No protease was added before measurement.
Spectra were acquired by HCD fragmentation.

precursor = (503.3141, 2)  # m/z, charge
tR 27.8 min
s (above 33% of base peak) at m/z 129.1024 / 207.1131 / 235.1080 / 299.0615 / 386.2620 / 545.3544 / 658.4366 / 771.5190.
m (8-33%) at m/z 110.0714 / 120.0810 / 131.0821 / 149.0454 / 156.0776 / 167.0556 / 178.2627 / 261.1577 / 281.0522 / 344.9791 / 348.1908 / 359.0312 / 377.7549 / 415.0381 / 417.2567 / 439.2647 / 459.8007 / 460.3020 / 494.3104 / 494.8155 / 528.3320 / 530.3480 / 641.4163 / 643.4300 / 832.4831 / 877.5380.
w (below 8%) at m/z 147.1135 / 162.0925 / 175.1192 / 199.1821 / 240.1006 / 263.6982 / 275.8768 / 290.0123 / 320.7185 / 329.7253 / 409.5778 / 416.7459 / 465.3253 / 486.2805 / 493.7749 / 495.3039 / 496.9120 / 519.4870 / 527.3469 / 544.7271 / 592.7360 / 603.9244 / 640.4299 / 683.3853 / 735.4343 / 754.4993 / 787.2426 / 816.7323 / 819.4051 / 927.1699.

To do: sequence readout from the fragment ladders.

Precursor (2+) at m/z 503.3141: neutral mass 1004.614 Da.

Starting from water plus a proton (19.018), the y series reads from the C-terminus:
y1 147.1135: +128.0957 = K
y2 261.1577: +114.0442 = N
y3 417.2567: +156.0990 = R
y4 545.3544: +128.0977 = K
y5 658.4366: +113.0822 = L/I
y6 771.5190: +113.0824 = L/I
Delta mass, final y ion to intact peptide (MH+): 234.10 = a gap (could be A + Y, or F + S, or H + P, in either order)

b series from the N-terminal end, starting value H+ (1.007):
b2 235.1080: +234.1007 = a gap (could be A + Y, or F + S, or H + P, in either order)
b3 348.1908: +113.0828 = L/I

Putting the steps together: <234.1007>LLKRNK. This is not a full sequence. L = Leu or Ile.

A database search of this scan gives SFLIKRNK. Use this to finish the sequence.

SF accounts for the 234.1007 gap (calc. 234.100).
Whole peptide: calculated 1004.613 Da, measured 1004.614.

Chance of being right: 0.99
Peaks accounted for: 207.1131: a2+, 235.1080: b2+, 658.4366: y5+, 771.5190: y6+, 545.3544: y4+, 129.1024: y1-H2O+, 386.2620: y6++, 348.1908: b3+, 417.2567: y3+, 641.4163: y5-NH3+, 460.3020: y7++ 13C, 459.8007: y7++, 494.3104: prec-H2O++, 261.1577: y2+, 120.0810: Imm-F, 528.3320: y4-NH3+, 377.7549: y6-NH3++, 147.1135: y1+, 754.4993: y6-NH3+, 329.7253: y5++